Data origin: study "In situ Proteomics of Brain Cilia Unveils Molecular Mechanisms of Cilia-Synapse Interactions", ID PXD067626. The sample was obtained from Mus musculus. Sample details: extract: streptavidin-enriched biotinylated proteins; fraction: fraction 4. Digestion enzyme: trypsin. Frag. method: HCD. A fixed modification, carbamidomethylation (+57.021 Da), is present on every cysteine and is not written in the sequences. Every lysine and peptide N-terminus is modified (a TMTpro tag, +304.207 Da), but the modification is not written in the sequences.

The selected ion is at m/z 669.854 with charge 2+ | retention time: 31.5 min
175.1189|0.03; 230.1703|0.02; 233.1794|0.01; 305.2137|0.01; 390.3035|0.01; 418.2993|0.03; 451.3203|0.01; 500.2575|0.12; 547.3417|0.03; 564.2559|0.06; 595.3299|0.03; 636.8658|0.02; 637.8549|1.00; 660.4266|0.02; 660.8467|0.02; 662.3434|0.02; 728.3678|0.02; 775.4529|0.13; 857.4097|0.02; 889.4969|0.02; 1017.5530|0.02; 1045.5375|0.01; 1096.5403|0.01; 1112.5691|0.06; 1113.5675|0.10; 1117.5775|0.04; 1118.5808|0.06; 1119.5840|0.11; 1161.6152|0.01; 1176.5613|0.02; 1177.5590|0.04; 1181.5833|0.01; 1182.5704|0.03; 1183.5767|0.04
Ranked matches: {"LELDGGQM(ox)R": "99%"}
Formula: C49[13C]7H96N14[15N]2O19S; Matched intensity: 70%; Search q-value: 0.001; Measured neutral mass: 1337.693 Da; Order taken from the database: none
Peak annotations:
175.1189|0.03 (y1); 230.1703|0.02 (unassigned); 233.1794|0.01 (unassigned); 305.2137|0.01 (tag ion); 390.3035|0.01 (a1); 418.2993|0.03 (b1); 451.3203|0.01 (unassigned); 500.2575|0.12 (y5-CH4SO); 547.3417|0.03 (b2); 564.2559|0.06 (y5); 595.3299|0.03 (unassigned); 636.8658|0.02 (unassigned); 637.8549|1.00 (p-CH4SO²⁺); 660.4266|0.02 (b3); 660.8467|0.02 (p-H2O²⁺); 662.3434|0.02 (unassigned); 728.3678|0.02 (y7-CH4SO); 775.4529|0.13 (b4); 857.4097|0.02 (y8-CH4SO); 889.4969|0.02 (b6); 1017.5530|0.02 (b7); 1045.5375|0.01 (unassigned); 1096.5403|0.01 (unassigned); 1112.5691|0.06 (unassigned); 1113.5675|0.10 (unassigned); 1117.5775|0.04 (unassigned); 1118.5808|0.06 (unassigned); 1119.5840|0.11 (unassigned); 1161.6152|0.01 (unassigned); 1176.5613|0.02 (unassigned); 1177.5590|0.04 (unassigned); 1181.5833|0.01 (unassigned); 1182.5704|0.03 (unassigned); 1183.5767|0.04 (unassigned)